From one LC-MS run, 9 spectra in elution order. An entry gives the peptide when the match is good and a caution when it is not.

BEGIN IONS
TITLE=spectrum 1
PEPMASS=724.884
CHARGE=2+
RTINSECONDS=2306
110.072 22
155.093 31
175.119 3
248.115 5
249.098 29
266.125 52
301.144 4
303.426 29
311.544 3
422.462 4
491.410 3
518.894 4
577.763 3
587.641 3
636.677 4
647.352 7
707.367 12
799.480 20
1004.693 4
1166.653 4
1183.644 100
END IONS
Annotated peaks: 175.119 = y1 +R, 799.480 = y7, 1183.644 = y11, 266.125 = b2 +HQ, 647.352 = y12-H2O++, 248.115 = b2-H2O, 249.098 = b2-NH3, 110.072 = imm. H
ID: HQPTADQPSLAKR
Probability correct: 0.90
Backbone bonds with an ion: 3 of 12 | Precursor neutral mass: 1447.753 Da

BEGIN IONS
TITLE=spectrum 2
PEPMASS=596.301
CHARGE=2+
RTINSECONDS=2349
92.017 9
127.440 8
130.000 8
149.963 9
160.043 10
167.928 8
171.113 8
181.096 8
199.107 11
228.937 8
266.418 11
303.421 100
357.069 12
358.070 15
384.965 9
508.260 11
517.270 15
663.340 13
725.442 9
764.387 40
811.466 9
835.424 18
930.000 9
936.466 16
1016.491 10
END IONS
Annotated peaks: 663.340 = y7, 764.387 = y8 +T, 835.424 = y9 +A, 936.466 = y10 +T, 517.270 = y11++ +P, 1016.491 = y11-NH3, 508.260 = y11-H2O++
ID: GTPTATASAASTR
Probability correct: 0.90
Backbone bonds with an ion: 5 of 12 | Precursor neutral mass: 1190.587 Da

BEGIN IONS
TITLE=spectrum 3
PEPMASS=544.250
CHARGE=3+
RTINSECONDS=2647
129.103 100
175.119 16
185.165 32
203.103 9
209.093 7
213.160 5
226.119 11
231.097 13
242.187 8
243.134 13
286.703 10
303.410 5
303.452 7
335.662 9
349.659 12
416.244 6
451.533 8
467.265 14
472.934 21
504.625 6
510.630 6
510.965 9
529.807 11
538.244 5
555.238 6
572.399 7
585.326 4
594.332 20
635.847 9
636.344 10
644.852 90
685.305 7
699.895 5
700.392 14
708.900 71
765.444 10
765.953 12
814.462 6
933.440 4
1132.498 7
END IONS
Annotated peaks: 933.440 = y8, 349.659 = b6++, 1132.498 = b10, 243.134 = y2-H2O, 685.305 = y12-H2O++, 226.119 = b2-H2O, 538.244 = prec-H2O+++
ID: DKESTHAEYAHTEL
Probability correct: 0.60
Other contenders: something unlisted, 0.40
Precursor neutral mass: 1629.728 Da

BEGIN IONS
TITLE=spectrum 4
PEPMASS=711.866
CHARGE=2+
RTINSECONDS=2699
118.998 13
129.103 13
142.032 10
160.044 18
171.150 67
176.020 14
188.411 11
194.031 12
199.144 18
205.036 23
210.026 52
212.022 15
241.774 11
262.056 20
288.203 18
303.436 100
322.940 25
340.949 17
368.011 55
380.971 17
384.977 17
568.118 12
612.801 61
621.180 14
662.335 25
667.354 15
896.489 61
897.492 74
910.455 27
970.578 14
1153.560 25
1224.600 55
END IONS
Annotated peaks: 288.203 = y2 +LR, 667.354 = y5 +SYE, 910.455 = y7 +KD, 1153.560 = y9 +NE, 1224.600 = y10 +A, 612.801 = y10++, 662.335 = y11++ +V, 199.144 = b2 +VV, 171.150 = a2
ID: VVANEKDSYELR
Probability correct: 0.99
Backbone bonds with an ion: 6 of 11 | Precursor neutral mass: 1421.717 Da

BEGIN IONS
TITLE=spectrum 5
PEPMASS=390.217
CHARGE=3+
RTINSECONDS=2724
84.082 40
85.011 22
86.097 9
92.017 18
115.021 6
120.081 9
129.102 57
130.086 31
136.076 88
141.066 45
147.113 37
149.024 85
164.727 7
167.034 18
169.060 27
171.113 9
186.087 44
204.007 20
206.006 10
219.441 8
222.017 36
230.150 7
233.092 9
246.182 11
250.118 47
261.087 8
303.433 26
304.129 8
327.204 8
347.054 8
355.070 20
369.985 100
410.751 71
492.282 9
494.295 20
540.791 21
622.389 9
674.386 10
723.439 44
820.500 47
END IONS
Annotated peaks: 147.113 = y1 +K, 246.182 = y2 +V, 494.295 = y4 +TF, 622.389 = y5 +K, 723.439 = y6 +T, 820.500 = y7 +P, 410.751 = y7++, 492.282 = y8++ +Y, 186.087 = b2 +AN, 129.102 = y1-H2O, 130.086 = y1-NH3, 540.791 = y9-NH3++, 169.060 = b2-NH3, 230.150 = int TK, 327.204 = int PTK, 674.386 = int PTKTFV, 84.082 = imm. K-NH3, 120.081 = imm. F, 136.076 = imm. Y
ID: ANYPTKTFVK
Probability correct: 0.99
Backbone bonds with an ion: 7 of 9 | Precursor neutral mass: 1167.629 Da

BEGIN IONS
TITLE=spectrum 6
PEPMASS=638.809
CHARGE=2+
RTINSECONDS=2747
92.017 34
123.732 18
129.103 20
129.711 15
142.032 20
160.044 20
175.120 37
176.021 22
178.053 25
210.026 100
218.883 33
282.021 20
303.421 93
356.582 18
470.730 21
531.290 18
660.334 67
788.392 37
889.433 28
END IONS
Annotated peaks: 175.120 = y1 +R, 531.290 = y4 +DQL, 660.334 = y5 +E, 788.392 = y6 +Q, 889.433 = y7 +T
ID: QTASTQEDQLR
Probability correct: 0.99
Backbone bonds with an ion: 5 of 10 | Precursor neutral mass: 1275.603 Da

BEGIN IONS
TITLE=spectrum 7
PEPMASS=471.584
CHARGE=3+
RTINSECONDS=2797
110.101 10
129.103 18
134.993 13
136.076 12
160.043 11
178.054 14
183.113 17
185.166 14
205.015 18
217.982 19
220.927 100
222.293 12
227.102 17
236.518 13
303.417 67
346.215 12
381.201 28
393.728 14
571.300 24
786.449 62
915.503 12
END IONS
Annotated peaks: 786.449 = y7, 393.728 = y7++, 915.503 = y8 +E, 571.300 = y10++ +PE, 381.201 = y10+++, 183.113 = b2-H2O
ID: LSAPEEPEVTKGR
Probability correct: 0.90
Backbone bonds with an ion: 3 of 12 | Precursor neutral mass: 1411.730 Da

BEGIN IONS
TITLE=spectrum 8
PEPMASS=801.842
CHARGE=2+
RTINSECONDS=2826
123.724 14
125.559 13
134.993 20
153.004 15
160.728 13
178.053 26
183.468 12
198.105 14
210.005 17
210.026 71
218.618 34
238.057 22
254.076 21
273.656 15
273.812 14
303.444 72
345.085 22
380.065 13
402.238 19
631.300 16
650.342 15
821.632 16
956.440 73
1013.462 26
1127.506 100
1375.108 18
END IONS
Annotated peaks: 631.300 = y7, 956.440 = y12, 1013.462 = y13 +G, 1127.506 = y15 +GG, 345.085 = b3-H2O
ID: DC[Carbamidomethyl]SLGGGPGGGGPGGGGMR
Probability correct: 0.60
Other contenders: something unlisted, 0.40
Precursor neutral mass: 1601.669 Da

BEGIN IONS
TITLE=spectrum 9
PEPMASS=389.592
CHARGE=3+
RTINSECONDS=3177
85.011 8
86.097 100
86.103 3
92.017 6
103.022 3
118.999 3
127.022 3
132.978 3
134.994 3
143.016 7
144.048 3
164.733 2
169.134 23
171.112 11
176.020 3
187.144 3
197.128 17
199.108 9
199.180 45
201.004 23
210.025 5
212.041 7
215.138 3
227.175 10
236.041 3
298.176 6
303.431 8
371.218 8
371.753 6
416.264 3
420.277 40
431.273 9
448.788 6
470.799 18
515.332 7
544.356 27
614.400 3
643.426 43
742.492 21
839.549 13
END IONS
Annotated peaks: 431.273 = y3 +QRK, 544.356 = y4 +L, 643.426 = y5 +V, 742.492 = y6 +V, 371.753 = y6++, 839.549 = y7 +P, 420.277 = y7++, 470.799 = y8++ +T, 227.175 = b2 +LI, 199.180 = a2, 169.134 = int PV-CO, 171.112 = int TP-CO, 187.144 = int IT-CO, 197.128 = int PV, 199.108 = int TP, 215.138 = int IT, 298.176 = int TPV, 86.097 = imm. L/I
ID: LITPVVLQRK
Probability correct: 0.99
Backbone bonds with an ion: 6 of 9 | Precursor neutral mass: 1165.754 Da

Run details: The sample was taken from Drosophila virilis. Experimental condition: treatment: FLAG-only control pull-down; extract: anti-FLAG affinity purification, on-bead tryptic digest. The protein sample was treated with trypsin for digestion. The fragmentation method was HCD, and the measurements were made on Q Exactive HF.